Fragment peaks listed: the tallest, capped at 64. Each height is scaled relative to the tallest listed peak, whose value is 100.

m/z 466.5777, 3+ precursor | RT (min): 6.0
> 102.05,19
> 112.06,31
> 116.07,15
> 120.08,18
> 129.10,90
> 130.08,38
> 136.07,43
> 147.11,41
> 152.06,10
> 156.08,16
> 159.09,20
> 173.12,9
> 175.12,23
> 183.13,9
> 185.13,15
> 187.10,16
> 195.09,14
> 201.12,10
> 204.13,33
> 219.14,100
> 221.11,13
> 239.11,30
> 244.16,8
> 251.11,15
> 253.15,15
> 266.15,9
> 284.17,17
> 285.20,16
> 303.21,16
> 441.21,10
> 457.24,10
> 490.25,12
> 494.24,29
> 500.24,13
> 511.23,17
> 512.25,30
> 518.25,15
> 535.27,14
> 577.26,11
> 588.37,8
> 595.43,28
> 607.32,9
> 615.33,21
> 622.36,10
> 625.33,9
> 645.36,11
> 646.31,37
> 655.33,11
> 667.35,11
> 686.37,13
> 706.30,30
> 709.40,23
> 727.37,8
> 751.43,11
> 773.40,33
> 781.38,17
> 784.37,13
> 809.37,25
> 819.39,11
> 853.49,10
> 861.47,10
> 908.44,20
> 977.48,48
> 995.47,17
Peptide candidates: {"THTTAISAAM(+15.99)LHK": "very high"}
Formula: C59H100N18O19S; Mass error: -1.4 ppm; Cleavages seen: 7 of 12; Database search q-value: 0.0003; Precursor neutral mass: 1396.711 Da
Fragment assignments: b2 (239.11); y2 (284.17); b4 (441.21); b5-18 (494.24); b5 (512.25); b6-18 (607.32); y5 (615.33); y6-64 (622.36); b6 (625.33); y6 (686.37); y7-64 (709.40); y7 (773.40)

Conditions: Digestion: trypsin.